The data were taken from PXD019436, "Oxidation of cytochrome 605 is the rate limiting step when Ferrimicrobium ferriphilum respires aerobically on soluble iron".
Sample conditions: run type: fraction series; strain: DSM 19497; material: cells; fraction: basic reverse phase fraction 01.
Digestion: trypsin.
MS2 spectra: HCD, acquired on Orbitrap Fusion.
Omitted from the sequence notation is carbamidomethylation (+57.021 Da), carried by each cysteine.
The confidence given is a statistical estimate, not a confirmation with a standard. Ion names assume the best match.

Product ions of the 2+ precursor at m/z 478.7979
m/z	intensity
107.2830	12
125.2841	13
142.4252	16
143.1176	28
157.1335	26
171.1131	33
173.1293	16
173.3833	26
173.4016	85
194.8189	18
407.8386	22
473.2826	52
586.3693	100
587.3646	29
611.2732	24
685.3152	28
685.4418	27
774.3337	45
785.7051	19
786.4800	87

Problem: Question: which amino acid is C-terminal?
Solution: R (arginine).

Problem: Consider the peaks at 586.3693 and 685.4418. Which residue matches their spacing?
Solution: The separation is 99.0725, consistent with valine (V) at residue mass 99.0684.

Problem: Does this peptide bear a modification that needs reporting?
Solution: The answer is no.

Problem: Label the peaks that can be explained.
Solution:
mz,ion
473.28,y4
586.37,y5
685.44,y6
786.48,y7
171.11,b2
143.12,a2

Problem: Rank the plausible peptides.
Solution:
#1 AVTVLGQIR (confidence 99%)

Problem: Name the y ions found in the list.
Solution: y4, y5, y6 and y7.

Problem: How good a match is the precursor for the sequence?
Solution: A theoretical m/z of 478.7980 puts the error at -0.2 ppm.

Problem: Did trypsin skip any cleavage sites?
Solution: It has none.